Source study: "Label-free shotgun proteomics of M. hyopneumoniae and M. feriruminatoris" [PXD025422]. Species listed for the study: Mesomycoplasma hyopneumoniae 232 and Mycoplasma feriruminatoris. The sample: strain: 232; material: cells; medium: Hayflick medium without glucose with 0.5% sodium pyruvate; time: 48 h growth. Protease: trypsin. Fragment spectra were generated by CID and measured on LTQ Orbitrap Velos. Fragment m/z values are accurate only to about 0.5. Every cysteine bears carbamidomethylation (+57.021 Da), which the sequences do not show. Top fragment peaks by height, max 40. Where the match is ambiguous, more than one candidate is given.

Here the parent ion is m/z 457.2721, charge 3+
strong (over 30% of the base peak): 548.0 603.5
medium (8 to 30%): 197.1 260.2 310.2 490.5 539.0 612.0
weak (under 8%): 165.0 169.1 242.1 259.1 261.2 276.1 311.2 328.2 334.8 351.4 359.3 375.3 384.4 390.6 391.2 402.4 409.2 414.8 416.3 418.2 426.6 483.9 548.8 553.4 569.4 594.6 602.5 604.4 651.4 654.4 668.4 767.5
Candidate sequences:
  FQDVLLTHLRK - confident
Explained intensity: 59%
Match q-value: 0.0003
Organism: Mesomycoplasma hyopneumoniae
Precursor neutral mass: 1368.794 Da
Residues the ladder does not order: V4-L5, L9-K11
Peak identities:
  548.0 y9++
  603.5 b5 or b10-H2O++
  612.0 y10++
  490.5 y8++ or b4
  539.0 y9-H2O++
  276.1 b2
  384.4 y6++
  654.4 y5
  767.5 y6
  391.2 b3
  553.4 y4
  416.3 y3